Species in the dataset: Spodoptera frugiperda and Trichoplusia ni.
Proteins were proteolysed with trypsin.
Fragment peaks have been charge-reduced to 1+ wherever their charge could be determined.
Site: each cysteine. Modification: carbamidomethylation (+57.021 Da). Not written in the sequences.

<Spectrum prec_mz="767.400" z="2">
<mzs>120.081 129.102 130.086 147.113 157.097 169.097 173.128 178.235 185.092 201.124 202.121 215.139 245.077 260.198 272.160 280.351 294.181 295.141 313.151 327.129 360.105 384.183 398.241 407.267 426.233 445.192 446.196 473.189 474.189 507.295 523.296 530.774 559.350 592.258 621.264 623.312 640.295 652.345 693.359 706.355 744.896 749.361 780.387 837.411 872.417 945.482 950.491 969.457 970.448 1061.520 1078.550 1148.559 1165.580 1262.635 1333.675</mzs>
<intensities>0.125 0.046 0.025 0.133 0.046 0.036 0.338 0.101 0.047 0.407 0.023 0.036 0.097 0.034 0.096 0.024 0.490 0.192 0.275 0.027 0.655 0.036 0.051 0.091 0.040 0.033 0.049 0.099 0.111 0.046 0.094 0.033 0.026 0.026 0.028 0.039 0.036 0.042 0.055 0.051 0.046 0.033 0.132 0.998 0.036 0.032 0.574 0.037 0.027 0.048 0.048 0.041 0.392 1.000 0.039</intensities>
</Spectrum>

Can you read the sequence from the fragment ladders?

The neutral mass of the precursor (m/z 767.400, 2+) is 1532.785 Da.

Take water plus a proton (19.018) as the start and read the y series from the C-terminus:
y1 147.113: +128.095 = K
y2 294.181: +147.068 = F
y4 507.295: +213.114 = possibly G + R, or N + V (order not shown)
y? 693.359: +186.064 = possibly W, or A + D, or E + G (order not shown)
y? 780.387: +87.028 = S
y? 837.411: +57.024 = G
y? 950.491: +113.080 = L/I
y? 1078.550: +128.059 = Q
y? 1165.580: +87.030 = S
y? 1262.635: +97.055 = P
y? 1333.675: +71.040 = A
Delta (MH+ - last y): 200.12 = possibly L/I + S, or T + V (order not shown)

b series, N-terminal end first, starting from the mass of a proton (1.007):
b2 201.124: +200.117 = possibly L/I + S, or T + V (order not shown)
b3 272.160: +71.036 = A

Sequence with mass gaps: <gap 200.117>APSQLGS<gap 186.064><gap 213.114>FK. Each L may be isoleucine.

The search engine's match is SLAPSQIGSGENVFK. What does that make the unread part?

- SL: calculated 200.116, observed 200.117
- GE: calculated 186.064, observed 186.064
- NV: calculated 213.111, observed 213.114
Peptide mass: 1532.783 Da (calculated).

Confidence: high, 99%
Peak identities:
mz,ion
1262.635,y12
837.411,y8
950.491,y9
294.181,y2
201.124,b2
1165.580,y11
173.128,a2
313.151,int. PSQ
295.141,int. PSQ-H2O
147.113,y1
780.387,y7
120.081,imm(F)
272.160,b3
693.359,y6
1078.550,y10
1061.520,y10-NH3
185.092,int. PS
129.102,y1-H2O
507.295,y4
157.097,int. PS-CO
1148.559,y11-NH3
426.233,int. PSQI
1333.675,y13
623.312,y12-NH3(2+)
169.097,int. AP
530.774,y10-H2O(2+)
130.086,y1-NH3